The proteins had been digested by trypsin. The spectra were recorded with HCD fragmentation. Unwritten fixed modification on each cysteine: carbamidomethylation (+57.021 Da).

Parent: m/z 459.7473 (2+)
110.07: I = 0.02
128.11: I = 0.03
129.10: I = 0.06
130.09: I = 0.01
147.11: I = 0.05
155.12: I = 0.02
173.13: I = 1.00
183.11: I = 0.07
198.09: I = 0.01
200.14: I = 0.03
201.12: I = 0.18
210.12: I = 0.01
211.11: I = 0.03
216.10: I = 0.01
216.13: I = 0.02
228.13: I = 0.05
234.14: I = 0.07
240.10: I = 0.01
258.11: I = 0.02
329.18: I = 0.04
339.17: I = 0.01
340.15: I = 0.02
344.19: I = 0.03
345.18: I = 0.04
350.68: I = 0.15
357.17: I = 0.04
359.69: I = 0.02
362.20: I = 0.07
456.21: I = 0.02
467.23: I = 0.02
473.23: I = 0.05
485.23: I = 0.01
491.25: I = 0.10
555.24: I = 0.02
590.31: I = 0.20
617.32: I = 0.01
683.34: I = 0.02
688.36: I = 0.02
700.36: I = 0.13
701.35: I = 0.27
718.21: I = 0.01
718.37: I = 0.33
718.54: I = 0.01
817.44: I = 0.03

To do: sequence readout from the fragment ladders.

Precursor at m/z 459.7473 and 2+, hence neutral mass 917.480 Da.

y ions, from the C-terminus, starting at water plus a proton (19.018):
y1 147.11: +128.09 = K
y2 234.14: +87.03 = S
y3 362.20: +128.06 = Q
y4 491.25: +129.05 = E
y5 590.31: +99.06 = V
y6 718.37: +128.06 = Q
y7 817.44: +99.07 = V
Taking the last y ion from MH+ leaves 101.05 = T

b series, reading in from the N-terminus, initial value a proton (1.007):
b2 201.12: +200.11 = perhaps L/I + S, or T + V (order unknown)
b3 329.18: +128.06 = Q

The peptide TVQVEQSK is the match, with a theoretical mass of 917.482 Da.

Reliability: confident, 99%
Peak assignments: {"147.11": "y_1+ +K", "234.14": "y_2+ +S", "362.20": "y_3+ +Q", "491.25": "y_4+ +E", "590.31": "y_5+ +V", "718.37": "y_6+ +Q", "359.69": "y_6++", "817.44": "y_7+ +V", "201.12": "b_2+ +TV", "329.18": "b_3+ +Q", "129.10": "y_1-H2O+", "130.09": "y_1-NH3+", "216.13": "y_2-H2O+", "344.19": "y_3-H2O+", "345.18": "y_3-NH3+", "473.23": "y_4-H2O+", "700.36": "y_6-H2O+", "701.35": "y_6-NH3+", "350.68": "y_6-H2O++", "183.11": "b_2-H2O+", "173.13": "a_2+", "198.09": "QS-H2O internal", "200.14": "VQ-CO internal", "216.10": "QS internal", "228.13": "VQ internal", "240.10": "EQ-H2O internal", "258.11": "EQ internal", "339.17": "QVE-H2O internal", "357.17": "QVE internal", "485.23": "QVEQ internal"}